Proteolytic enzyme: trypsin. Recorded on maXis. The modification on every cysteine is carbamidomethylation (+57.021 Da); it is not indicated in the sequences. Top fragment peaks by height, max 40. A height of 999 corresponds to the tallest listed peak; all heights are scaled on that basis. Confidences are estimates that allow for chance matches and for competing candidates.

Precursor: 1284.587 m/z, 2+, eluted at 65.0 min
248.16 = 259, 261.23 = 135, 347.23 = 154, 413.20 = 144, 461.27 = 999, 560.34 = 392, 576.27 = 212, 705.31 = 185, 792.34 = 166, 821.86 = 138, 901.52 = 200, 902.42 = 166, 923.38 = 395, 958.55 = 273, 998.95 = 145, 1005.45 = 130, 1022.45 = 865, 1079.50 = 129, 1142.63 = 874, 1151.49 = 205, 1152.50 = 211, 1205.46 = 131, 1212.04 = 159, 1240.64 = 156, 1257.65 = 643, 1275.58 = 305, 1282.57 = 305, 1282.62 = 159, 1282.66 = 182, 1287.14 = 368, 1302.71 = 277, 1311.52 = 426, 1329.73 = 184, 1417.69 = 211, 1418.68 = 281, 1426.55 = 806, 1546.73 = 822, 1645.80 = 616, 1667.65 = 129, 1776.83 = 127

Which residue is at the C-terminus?
Lysine [K].

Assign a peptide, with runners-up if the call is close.
DSPIYESMVECDPSGPLMVNVTK (very strong, 99%)

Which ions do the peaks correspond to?
y2 = 248.16 | y3 = 347.23 | b4 = 413.20 | y4 = 461.27 | y5 = 560.34 | b5 = 576.27 | b6 = 705.31 | b7 = 792.34 | y8 = 901.52 | b8 = 923.38 | y9 = 958.55 | b9 = 1022.45 | y11 = 1142.63 | b10 = 1151.49 | b10+i = 1152.50 | y12 = 1257.65 | p-H2O²⁺ = 1275.58 | b11 = 1311.52 | y13 = 1417.69 | y13+i = 1418.68 | b12 = 1426.55 | y14 = 1546.73 | y15 = 1645.80 | b15 = 1667.65 | y16 = 1776.83

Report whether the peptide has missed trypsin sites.
No site was missed.

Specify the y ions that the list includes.
y2, y3, y4, y5, y8, y9, y11, y12, y13, y14, y15 and y16.

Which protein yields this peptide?
110 kDa U5 small nuclear ribonucleoprotein component CLO (CLO, Q9LNC5), residues 472 to 494 (not unique: other genes encoding it, 9).

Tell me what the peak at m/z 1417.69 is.
m/z: 1417.69 | Ion: y13 | Description: the last 13 residues (CDPSGPLMVNVTK), charge 1+